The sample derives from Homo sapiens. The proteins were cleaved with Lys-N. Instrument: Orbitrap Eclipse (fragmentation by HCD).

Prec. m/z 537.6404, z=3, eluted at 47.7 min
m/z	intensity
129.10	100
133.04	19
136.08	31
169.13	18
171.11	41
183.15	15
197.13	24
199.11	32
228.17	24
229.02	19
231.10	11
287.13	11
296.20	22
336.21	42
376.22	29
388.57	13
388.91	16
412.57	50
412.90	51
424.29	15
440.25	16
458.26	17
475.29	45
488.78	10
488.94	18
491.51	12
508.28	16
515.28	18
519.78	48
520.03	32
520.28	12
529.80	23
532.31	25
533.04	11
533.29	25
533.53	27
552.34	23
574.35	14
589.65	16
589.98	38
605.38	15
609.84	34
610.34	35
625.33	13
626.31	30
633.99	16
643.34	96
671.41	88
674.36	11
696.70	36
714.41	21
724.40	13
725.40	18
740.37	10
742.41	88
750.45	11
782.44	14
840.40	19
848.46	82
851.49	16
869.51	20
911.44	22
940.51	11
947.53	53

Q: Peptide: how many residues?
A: 15 residues in total.

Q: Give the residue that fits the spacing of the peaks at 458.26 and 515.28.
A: A gap of 57.02 fits glycine (G), residue mass 57.02.

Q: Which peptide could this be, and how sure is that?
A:
* KDLTGQVPTPVVKQT, 0.99

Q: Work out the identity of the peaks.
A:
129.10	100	unassigned
133.04	19	unassigned
136.08	31	unassigned
169.13	18	unassigned
171.11	41	unassigned
183.15	15	unassigned
197.13	24	unassigned
199.11	32	unassigned
228.17	24	unassigned
229.02	19	unassigned
231.10	11	y2-NH3
287.13	11	TGQ internal
296.20	22	PVV internal
336.21	42	y6++
376.22	29	y3
388.57	13	unassigned
388.91	16	unassigned
412.57	50	unassigned
412.90	51	unassigned
424.29	15	unassigned
440.25	16	b4-H2O
458.26	17	b4
475.29	45	y4
488.78	10	unassigned
488.94	18	unassigned
491.51	12	unassigned
508.28	16	unassigned
515.28	18	b5
519.78	48	unassigned
520.03	32	unassigned
520.28	12	unassigned
529.80	23	unassigned
532.31	25	unassigned
533.04	11	unassigned
533.29	25	unassigned
533.53	27	unassigned
552.34	23	unassigned
574.35	14	y5
589.65	16	unassigned
589.98	38	unassigned
605.38	15	unassigned
609.84	34	b12-NH3++
610.34	35	b12-NH3++ isotope
625.33	13	b6-H2O
626.31	30	b6-NH3
633.99	16	unassigned
643.34	96	b6
671.41	88	y6
674.36	11	unassigned
696.70	36	unassigned
714.41	21	a7
724.40	13	b7-H2O
725.40	18	unassigned
740.37	10	unassigned
742.41	88	b7
750.45	11	unassigned
782.44	14	unassigned
840.40	19	unassigned
848.46	82	unassigned
851.49	16	y8-H2O
869.51	20	y8
911.44	22	unassigned
940.51	11	b9
947.53	53	unassigned

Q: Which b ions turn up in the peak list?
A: b4, b5, b6, b7 and b9.

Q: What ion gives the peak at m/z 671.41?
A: The ion at m/z 671.41 is y6, corresponding to the last 6 residues (PVVKQT), charge 1+.